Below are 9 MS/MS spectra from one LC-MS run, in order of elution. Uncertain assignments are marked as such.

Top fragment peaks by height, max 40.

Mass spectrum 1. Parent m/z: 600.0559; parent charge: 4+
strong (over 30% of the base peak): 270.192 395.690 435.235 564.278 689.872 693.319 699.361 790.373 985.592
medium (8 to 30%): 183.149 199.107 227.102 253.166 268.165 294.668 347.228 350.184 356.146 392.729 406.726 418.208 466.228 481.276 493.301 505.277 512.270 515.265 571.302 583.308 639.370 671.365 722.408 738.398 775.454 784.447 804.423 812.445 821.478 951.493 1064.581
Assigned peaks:
- int(EP-CO), 199.107
- int(EP), 227.102
- b3-H2O+, 253.166
- int(PEE), 356.146
- y6++, 395.690
- y3-NH3+, 418.208
- y3+, 435.235
- b5+, 505.277
- y4+, 564.278
- b13++, 689.872
- y5+, 693.319
- b14++, 738.398
- y6+, 790.373
- b8+, 804.423
- b9+, 951.493
- b10+, 1064.581
Putative peptide: KAAYAIDAFLKGEPMPEEPYR isolated at M+1
How sure: 99%
Matched intensity: 48%
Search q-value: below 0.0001
Neutral mass: 2396.194 Da (M+1 peak)

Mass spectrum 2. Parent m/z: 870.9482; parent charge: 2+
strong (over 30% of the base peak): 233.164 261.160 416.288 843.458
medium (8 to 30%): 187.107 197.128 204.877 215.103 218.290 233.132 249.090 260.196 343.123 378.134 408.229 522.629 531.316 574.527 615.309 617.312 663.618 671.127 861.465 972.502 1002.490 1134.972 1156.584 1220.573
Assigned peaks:
- a2+, 233.164
- int(TM[+15.9949]), 249.090
- y2+, 260.196
- b2+, 261.160
- int(TM[+15.9949]E), 378.134
- b3+, 408.229
- y4+, 416.288
- y5+, 531.316
- y8+, 843.458
- y9+, 972.502
- y11-CH4SO+, 1156.584
- y11+, 1220.573
Putative peptide: FLFITM[+15.9949]EPTNN[+0.9840]GVLK
How sure: 98%
Matched intensity: 67%
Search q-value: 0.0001
Species: Chlorobaculum tepidum
Neutral mass: 1739.882 Da

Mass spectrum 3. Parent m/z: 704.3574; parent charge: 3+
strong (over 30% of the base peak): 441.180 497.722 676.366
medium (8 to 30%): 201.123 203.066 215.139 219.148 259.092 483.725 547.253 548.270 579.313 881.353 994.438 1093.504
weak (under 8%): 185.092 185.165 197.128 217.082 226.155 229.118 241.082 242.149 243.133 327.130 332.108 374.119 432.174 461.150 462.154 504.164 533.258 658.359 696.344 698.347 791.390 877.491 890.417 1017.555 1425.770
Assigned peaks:
- int(PS), 185.092
- int(DL-CO), 201.123
- int(DL), 229.118
- b7-H2O++, 432.174
- b7++, 441.180
- b8++, 497.722
- b9++, 547.253
- y5+, 579.313
- y6-H2O+, 658.359
- y6+, 676.366
- prec-NH3+++, 698.347
- y7+, 791.390
- b7+, 881.353
- b8+, 994.438
- y9+, 1017.555
- b9+, 1093.504
Putative peptide: HENHTFDLVILDPPSFTK isolated at M+1
How sure: 90%
Matched intensity: 66%
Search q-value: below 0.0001
Species: Chlorobaculum tepidum
Neutral mass: 2110.050 Da (M+1 peak)

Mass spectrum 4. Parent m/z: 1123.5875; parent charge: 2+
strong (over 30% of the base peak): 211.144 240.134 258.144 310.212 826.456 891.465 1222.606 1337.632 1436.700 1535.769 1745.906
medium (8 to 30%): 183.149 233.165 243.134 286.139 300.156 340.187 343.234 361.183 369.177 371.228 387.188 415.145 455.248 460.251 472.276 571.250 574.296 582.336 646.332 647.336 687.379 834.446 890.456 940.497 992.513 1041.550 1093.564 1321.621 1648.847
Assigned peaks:
- int(PL-CO), 183.149
- int(PL), 211.144
- b3-H2O+, 240.134
- int(LE), 243.134
- b3+, 258.144
- int(VGE), 286.139
- int(GLE), 300.156
- int(PLV), 310.212
- int(LEP), 340.187
- a4+, 343.234
- y3+, 361.183
- b4+, 371.228
- int(SGLE), 387.188
- y4+, 460.251
- y5+, 574.296
- y6+, 687.379
- y7+, 834.446
- y8+, 891.465
- y9+, 992.513
- y10+, 1093.564
- y11+, 1222.606
- y12+, 1337.632
- y13+, 1436.700
- y14+, 1535.769
- y15+, 1648.847
- y16+, 1745.906
Putative peptide: LSGLEPLVVDETTGFINVGER isolated at M+1
How sure: 99%
Matched intensity: 78%
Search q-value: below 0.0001
Species: Chlorobaculum tepidum
Neutral mass: 2245.160 Da (M+1 peak)

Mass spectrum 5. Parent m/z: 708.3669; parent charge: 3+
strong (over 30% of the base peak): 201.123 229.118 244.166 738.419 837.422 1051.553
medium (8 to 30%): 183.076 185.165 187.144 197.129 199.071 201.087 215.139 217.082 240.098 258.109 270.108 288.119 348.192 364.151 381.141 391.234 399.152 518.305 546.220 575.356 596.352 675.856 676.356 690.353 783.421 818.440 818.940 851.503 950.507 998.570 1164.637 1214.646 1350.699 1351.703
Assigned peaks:
- int(TI-CO), 187.144
- int(TI-H2O), 197.129
- a2+, 201.123
- int(TI), 215.139
- b2+, 229.118
- int(EQ-H2O), 240.098
- int(EQ), 258.109
- y4+, 518.305
- y12++, 675.856
- y12++ 13C, 676.356
- y6+, 690.353
- y15++, 818.440
- y15++ 13C, 818.940
- y7+, 837.422
- y8+, 950.507
- y9+, 1051.553
- y10+, 1164.637
- y12+, 1350.699
- y12+ 13C, 1351.703
Putative peptide: DLEQATIDAITLFGDKNTR isolated at M+2
How sure: 99%
Matched intensity: 54%
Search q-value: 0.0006
Species: Chlorobaculum tepidum
Neutral mass: 2122.079 Da (M+2 peak)

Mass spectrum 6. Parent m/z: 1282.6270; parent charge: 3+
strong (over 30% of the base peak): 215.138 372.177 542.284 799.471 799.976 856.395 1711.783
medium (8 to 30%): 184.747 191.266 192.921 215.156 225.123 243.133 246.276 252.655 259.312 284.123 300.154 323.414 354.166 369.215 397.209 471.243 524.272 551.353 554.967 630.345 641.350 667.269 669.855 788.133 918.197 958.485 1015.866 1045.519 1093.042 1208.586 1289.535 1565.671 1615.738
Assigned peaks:
- a2+, 215.138
- b2-H2O+, 225.123
- b2+, 243.133
- int(EPG), 284.123
- int(EVA), 300.154
- b3-H2O+, 354.166
- int(PLAS), 369.215
- b3+, 372.177
- int(DPLA), 397.209
- b4+, 471.243
- b5-H2O+, 524.272
- b5+, 542.284
- y4+, 551.353
- b6+, 641.350
- int(PGSDFY), 667.269
- y14++, 856.395
- y7+, 958.485
- y8+, 1045.519
- y9+, 1208.586
- y14+, 1711.783
Putative peptide: EIEVAVLGNSDPLASEPGEIIPGSDFYSYEDKYIK isolated at M+1
How sure: 80%
Next best: EIEVAVLGN[+0.9840]SDPLASEPGEIIPGSDFYSYEDKYIK (5%)
Species: Chlorobaculum tepidum
Neutral mass: 3844.859 Da (M+1 peak)

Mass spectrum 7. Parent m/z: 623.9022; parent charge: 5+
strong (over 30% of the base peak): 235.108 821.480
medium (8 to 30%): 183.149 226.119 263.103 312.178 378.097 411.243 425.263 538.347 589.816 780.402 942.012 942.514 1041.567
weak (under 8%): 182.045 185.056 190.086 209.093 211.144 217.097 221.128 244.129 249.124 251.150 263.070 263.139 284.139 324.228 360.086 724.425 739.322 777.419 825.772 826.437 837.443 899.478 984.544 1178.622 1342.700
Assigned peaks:
- int(PI-CO), 183.149
- int(PI), 211.144
- int(FT-CO), 221.128
- a2+, 235.108
- int(DK), 244.129
- int(FT), 249.124
- int(IH), 251.150
- int(DM[+15.9949]), 263.070
- b2+, 263.103
- int(PW), 284.139
- y2+, 312.178
- int(PII), 324.228
- int(DDM[+15.9949]), 378.097
- y6++, 411.243
- y3+, 425.263
- y4+, 538.347
- y9++, 589.816
- y5+, 724.425
- y12++, 780.402
- y6+, 821.480
- y20+++, 825.772
- y15++, 942.012
- y15++ 13C, 942.514
- y7+, 984.544
- y8+, 1041.567
- y9+, 1178.622
Putative peptide: DFDDM[+15.9949]FTTDKPIIFAYHGYPWLIHR isolated at M+1
How sure: 99%
Matched intensity: 85%
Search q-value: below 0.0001
Species: Chlorobaculum tepidum
Neutral mass: 3114.475 Da (M+1 peak)

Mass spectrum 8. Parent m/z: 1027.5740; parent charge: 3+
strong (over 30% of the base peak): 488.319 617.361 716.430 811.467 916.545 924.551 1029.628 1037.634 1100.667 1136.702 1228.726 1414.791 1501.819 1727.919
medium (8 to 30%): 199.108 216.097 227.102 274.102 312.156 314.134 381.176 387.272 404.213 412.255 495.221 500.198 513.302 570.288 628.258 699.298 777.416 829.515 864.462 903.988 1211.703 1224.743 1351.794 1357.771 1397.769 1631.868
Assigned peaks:
- int(PE-CO), 199.108
- int(SQ), 216.097
- int(PE), 227.102
- int(ESG), 274.102
- int(PES), 314.134
- y3+, 387.272
- int(INAL), 412.255
- y4+, 488.319
- int(PESGE), 500.198
- b5+, 513.302
- y5+, 617.361
- int(PESGEQ), 628.258
- y6+, 716.430
- b8+, 811.467
- y7+, 829.515
- y16++, 864.462
- y8+, 916.545
- b9+, 924.551
- y9+, 1029.628
- b10+, 1037.634
- y10+, 1100.667
- b11+, 1136.702
- y11-NH3+, 1211.703
- y11+, 1228.726
- b13+, 1351.794
- y12+, 1357.771
- y13-NH3+, 1397.769
- y13+, 1414.791
- y14+, 1501.819
- y16+, 1727.919
Putative peptide: KLGVDINALLVSQPESGEQALSIVETLVR isolated at M+2
How sure: 99%
Matched intensity: 88%
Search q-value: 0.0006
Species: Chlorobaculum tepidum
Neutral mass: 3079.700 Da (M+2 peak)

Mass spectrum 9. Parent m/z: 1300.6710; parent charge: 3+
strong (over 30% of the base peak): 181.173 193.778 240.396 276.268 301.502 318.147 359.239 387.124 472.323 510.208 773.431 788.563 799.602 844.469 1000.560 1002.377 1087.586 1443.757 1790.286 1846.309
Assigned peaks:
- b3+, 318.147
- y3+, 359.239
- y4+, 472.323
- y6+, 773.431
- y7+, 844.469
- y9+, 1000.560
- y10+, 1087.586
- y13+, 1443.757
Putative peptide: VM[+15.9949]AILEVGNKPANYDQNDIQLLNELSGVAWDIIAR isolated at M+1
How sure: 45%
Next best: something else (55%)
Neutral mass: 3898.991 Da (M+1 peak)

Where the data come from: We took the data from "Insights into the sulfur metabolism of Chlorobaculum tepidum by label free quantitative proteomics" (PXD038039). This one is from Chlorobaculum tepidum TLS. Sample details: material: whole cell lysate; time: 20 hours post incubation. The proteins had been digested by trypsin. Fragmentation was carried out by HCD.